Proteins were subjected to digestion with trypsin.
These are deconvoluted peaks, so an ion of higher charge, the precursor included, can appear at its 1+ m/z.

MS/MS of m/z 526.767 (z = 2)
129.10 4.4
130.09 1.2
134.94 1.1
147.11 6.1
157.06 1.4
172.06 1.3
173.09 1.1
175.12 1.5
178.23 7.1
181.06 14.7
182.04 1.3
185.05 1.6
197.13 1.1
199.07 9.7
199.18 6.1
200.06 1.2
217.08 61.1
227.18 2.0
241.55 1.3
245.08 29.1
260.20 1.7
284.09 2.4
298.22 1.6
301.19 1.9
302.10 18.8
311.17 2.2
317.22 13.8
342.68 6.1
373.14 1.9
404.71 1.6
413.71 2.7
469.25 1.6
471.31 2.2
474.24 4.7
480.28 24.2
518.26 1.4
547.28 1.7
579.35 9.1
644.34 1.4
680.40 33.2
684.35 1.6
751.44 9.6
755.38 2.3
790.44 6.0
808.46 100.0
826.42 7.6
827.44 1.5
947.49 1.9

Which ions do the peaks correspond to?
147.11 y1; 260.20 y2; 317.22 y3; 480.28 y4; 579.35 y5; 680.40 y6; 751.44 y7; 808.46 y8; 245.08 b2; 302.10 b3; 373.14 b4; 129.10 y1-18; 130.09 y1-17; 790.44 y8-18; 284.09 b3-18; 217.08 a2; 173.09 int AT

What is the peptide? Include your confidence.
DEGATVYGLK
Estimated confidence: very strong
Other contenders: none

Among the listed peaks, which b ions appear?
b2, b3 and b4.